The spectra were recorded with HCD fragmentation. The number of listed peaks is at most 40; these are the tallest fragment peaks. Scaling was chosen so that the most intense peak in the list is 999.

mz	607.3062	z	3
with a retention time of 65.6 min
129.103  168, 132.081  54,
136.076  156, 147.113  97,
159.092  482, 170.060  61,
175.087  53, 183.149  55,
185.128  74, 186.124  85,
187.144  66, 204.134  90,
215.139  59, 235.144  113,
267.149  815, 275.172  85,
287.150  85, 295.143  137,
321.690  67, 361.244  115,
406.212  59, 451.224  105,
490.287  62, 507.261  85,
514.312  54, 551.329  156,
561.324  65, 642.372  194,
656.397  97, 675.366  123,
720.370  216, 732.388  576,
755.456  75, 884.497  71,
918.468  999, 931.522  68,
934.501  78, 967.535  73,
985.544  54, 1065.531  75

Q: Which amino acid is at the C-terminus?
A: The residue is lysine (K).

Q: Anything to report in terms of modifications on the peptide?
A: No, none to report.

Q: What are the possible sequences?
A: GHPMGKFFWGNAETLK
Confidence: 90%

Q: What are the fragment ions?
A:
- 129.10: y1-H2O
- 147.11: y1
- 159.09: imm W
- 186.12: int(GK)
- 187.14: int(TL-CO)
- 215.14: int(TL)
- 267.15: int(FF-CO)
- 295.14: int(FF)
- 361.24: y3
- 451.22: y8-NH3²⁺
- 490.29: y4
- 561.32: y5
- 675.37: y6
- 732.39: y7
- 918.47: y8
- 1065.53: y9

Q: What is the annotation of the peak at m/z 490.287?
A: m/z 490.287: y4, the last 4 residues (ETLK), charge 1+.

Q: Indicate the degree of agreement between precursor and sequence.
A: We calculate m/z 607.3031, so the error is +5.1 ppm.

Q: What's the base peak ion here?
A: m/z 918.468 represents y8, namely the last 8 residues (WGNAETLK), charge 1+.